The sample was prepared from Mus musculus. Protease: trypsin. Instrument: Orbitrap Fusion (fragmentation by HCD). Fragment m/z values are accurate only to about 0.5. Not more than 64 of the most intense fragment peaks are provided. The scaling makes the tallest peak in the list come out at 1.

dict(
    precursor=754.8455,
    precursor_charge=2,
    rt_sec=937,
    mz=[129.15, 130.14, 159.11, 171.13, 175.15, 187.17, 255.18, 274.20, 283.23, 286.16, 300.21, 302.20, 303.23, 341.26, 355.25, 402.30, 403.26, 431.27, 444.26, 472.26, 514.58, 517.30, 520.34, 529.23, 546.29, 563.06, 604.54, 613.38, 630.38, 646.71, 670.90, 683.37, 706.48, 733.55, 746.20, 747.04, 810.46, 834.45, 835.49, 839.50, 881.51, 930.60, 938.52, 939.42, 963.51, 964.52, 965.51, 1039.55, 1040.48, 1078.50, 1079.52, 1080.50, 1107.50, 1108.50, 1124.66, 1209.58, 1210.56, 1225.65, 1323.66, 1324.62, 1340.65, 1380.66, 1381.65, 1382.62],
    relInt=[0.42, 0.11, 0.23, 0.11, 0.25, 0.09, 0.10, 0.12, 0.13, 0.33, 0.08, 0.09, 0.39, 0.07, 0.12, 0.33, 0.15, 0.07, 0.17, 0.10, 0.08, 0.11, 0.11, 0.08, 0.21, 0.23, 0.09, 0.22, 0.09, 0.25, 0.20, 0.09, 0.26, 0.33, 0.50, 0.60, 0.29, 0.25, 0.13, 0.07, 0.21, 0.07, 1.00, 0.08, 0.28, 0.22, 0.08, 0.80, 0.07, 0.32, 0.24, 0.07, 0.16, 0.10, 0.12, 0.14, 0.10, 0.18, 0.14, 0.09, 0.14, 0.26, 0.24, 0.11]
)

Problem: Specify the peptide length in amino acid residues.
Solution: Residue count: 13.

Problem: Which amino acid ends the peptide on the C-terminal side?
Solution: Arginine [R].

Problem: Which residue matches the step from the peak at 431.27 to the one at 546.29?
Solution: The peaks are 115.02 apart, matching aspartate (D) with residue mass 115.03.

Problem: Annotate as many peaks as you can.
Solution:
175.15 y1
274.20 y2
283.23 b3-NH3
300.21 b3
402.30 y3
431.27 b4
517.30 y4
529.23 b5-NH3
546.29 b5
613.38 y5-NH3
630.38 y5
733.55 y6
746.20 precursor-H2O 2+
834.45 y7
835.49 y7 13C
963.51 y8
964.52 y8 13C
1078.50 y9
1079.52 y9 13C
1107.50 b10
1108.50 b10 13C
1209.58 y10
1210.56 y10 13C
1323.66 y11
1324.62 y11 13C
1380.66 y12
1381.65 y12 13C

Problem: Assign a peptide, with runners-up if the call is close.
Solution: KGNMDETCIDQVR
Reliability: very strong

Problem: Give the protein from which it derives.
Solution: Lysine-rich nucleolar protein 1 (Knop1, Q9Z2Q2), residues 323 to 335.

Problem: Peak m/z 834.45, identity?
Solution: At m/z 834.45 the ion is y7, which denotes the last 7 residues (TCIDQVR), charge 1+.

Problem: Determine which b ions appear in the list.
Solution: b3, b4, b5 and b10.